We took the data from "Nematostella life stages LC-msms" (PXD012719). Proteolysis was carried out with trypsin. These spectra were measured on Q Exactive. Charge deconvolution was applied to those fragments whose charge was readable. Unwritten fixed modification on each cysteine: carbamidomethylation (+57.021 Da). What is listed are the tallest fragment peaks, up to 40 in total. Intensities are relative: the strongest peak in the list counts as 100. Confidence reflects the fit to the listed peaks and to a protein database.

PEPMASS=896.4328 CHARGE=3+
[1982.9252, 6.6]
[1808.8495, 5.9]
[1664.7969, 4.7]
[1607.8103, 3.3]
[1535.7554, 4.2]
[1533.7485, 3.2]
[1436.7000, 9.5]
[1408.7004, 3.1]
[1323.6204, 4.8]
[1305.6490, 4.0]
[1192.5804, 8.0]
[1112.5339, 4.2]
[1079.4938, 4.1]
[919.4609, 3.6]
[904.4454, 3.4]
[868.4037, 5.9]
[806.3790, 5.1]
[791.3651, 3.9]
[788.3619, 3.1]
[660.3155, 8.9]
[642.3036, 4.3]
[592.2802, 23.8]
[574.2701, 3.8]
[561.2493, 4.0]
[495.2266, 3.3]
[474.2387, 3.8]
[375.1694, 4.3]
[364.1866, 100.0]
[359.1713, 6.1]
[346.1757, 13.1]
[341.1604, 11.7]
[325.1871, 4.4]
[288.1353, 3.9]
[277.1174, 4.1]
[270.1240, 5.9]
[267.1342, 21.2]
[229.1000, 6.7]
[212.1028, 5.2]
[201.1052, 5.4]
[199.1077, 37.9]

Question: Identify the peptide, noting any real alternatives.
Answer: {"WTAMAVMLCLLENHTPNIPMPTF": 0.99}

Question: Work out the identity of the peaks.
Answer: {"y2": 267.1342, "y3": 364.1866, "y4": 495.2266, "y5": 592.2802, "b2": 288.1353, "b3": 359.1713, "b5": 561.2493, "b6": 660.3155, "b7": 791.3651, "b8": 904.4454, "b17": 1982.9252, "y3-H2O": 346.1757, "y5-H2O": 574.2701, "b2-H2O": 270.1240, "b3-H2O": 341.1604, "b6-H2O": 642.3036, "int(TP)": 199.1077, "int(PM-CO)": 201.1052, "int(PN)": 212.1028, "int(PM)": 229.1000, "int(PNI)": 325.1871, "int(TAMA)": 375.1694}

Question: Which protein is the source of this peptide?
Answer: ornithine carbamoyltransferase (NEMVEDRAFT_v1g182282, A7RV06), residues 347 to 369.

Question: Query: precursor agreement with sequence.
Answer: The calculated m/z equals 896.4333; accordingly, the error equals -0.5 ppm.

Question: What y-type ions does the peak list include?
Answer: y2, y3, y4 and y5.